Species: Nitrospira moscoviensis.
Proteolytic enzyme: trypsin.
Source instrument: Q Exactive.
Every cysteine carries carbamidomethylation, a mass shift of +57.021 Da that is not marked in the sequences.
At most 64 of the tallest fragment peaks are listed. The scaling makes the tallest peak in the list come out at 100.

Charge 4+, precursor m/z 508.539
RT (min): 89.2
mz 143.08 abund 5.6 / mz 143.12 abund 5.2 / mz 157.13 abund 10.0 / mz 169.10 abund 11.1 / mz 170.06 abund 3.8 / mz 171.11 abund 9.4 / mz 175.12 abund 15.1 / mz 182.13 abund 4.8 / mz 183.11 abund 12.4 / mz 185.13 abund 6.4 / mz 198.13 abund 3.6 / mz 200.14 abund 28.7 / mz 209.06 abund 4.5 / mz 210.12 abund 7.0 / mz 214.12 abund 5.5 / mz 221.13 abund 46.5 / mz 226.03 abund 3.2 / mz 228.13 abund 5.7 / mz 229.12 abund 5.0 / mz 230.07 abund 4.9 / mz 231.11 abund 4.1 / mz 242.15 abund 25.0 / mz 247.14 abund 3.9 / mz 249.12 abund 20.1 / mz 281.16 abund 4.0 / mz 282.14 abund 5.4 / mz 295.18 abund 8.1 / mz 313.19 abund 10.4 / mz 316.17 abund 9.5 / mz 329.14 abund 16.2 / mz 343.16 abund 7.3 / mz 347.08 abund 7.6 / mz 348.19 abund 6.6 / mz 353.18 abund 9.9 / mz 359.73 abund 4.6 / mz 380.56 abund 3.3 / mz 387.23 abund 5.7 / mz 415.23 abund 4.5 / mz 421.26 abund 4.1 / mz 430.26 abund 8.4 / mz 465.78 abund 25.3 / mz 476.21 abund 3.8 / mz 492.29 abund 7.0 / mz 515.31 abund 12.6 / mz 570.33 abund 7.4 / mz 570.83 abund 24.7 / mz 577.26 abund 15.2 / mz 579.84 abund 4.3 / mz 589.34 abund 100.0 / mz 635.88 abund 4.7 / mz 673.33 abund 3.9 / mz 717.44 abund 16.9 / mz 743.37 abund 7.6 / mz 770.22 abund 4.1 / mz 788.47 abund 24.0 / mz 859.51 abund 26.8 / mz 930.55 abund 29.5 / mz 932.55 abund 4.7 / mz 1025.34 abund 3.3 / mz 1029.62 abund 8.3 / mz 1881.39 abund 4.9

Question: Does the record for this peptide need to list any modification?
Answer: Negative.

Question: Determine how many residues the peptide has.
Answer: It has 19 residues.

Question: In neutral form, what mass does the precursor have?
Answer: The calculation (m/z − 1.00728) × 4 returns 2030.127 Da.

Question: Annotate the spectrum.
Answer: AA internal 143.08; VA-CO internal 143.12; LA-CO internal 157.13; PA internal 169.10; VA internal 171.11; y(1) 175.12; LA internal 185.13; AK internal 200.14; VN internal 214.12; a(2) 221.13; QV internal 228.13; DL internal 229.12; ND internal 230.07; b(2)-H2O 231.11; LQ internal 242.15; FV internal 247.14; b(2) 249.12; y(5)++ 295.18; ALQ internal 313.19; PAF internal 316.17; VND internal 329.14; NDL internal 343.16; b(3) 348.19; PAFV internal 415.23; y(3) 421.26; y(8)++ 430.26; y(9)++ 465.78; FVND internal 476.21; y(4) 492.29; y(10)++ 515.31; y(11)-NH3++ 570.83; b(5) 577.26; y(5) 589.34; y(12)++ 635.88; y(6) 717.44; b(7)-H2O 743.37; y(7) 788.47; y(8) 859.51; y(9) 930.55; y(10) 1029.62

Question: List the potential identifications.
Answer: TFVNDLALQVAAAKPAFVR
Assignment confidence: confident
Also possible: none close

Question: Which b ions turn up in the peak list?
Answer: b2, b3 and b5.